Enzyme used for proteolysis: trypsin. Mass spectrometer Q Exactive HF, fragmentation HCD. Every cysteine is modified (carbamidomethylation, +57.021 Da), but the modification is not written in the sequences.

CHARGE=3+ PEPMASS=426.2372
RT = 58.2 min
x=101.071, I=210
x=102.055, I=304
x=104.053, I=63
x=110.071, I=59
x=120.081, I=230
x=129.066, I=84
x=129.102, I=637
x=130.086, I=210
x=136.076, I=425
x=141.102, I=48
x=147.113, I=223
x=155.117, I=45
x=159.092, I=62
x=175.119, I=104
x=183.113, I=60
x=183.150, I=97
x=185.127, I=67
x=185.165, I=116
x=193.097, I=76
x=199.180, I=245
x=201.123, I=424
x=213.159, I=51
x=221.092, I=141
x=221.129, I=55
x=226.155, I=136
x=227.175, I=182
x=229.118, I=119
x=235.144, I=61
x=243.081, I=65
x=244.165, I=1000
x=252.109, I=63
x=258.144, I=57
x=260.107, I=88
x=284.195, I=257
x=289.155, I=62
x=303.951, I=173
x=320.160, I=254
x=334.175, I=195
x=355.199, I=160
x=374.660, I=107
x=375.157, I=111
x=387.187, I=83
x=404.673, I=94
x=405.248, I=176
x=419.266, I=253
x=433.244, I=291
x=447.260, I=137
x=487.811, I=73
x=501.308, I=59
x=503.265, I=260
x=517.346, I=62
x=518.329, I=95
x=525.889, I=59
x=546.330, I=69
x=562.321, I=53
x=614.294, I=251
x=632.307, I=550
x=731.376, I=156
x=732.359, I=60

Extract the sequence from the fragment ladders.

Converting the precursor at m/z 426.2372 (3+) to neutral mass gives 1275.690 Da.

Start at 19.018 (water plus a proton) and follow the y series from the C-terminus:
y1 147.113: +128.095 = K
y2 244.165: +97.052 = P
y4 503.265: +259.100 = a gap that could be C(+57.02) + V, or M + Q
y5 632.307: +129.042 = E
y6 731.376: +99.069 = V
Delta mass, final y ion to intact peptide (MH+): 545.32 = a gap, not read here

We read the b series from the N-terminus, starting from a proton (1.007):
b2 227.175: +226.168 = tentatively L/I + L/I
b3 284.195: +57.020 = G
b4 447.260: +163.065 = Y
b5 546.330: +99.070 = V

Together the steps give {226.168}GYVVE{259.100}PK, with each open stretch written as its mass.

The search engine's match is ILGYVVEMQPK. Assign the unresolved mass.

Gap 226.168 -> IL (226.168)
Gap 259.100 -> MQ (259.099)
Peptide mass: 1275.690 Da (calculated).

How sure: very strong, 99%
Interpreted peaks: 101.071: Q immonium, 102.055: E immonium, 104.053: M immonium, 129.102: y1-H2O, 130.086: y1-NH3, 136.076: Y immonium, 147.113: y1, 193.097: int GY-CO, 199.180: a2, 201.123: int VE-CO, 221.092: int GY, 226.155: y2-H2O, 227.175: b2, 229.118: int VE, 244.165: y2, 260.107: int MQ, 284.195: b3, 320.160: int GYV, 334.175: int LGY, 355.199: y3-NH3, 419.266: a4, 433.244: int LGYV, 447.260: b4, 503.265: y4, 546.330: b5, 614.294: y5-H2O, 632.307: y5, 731.376: y6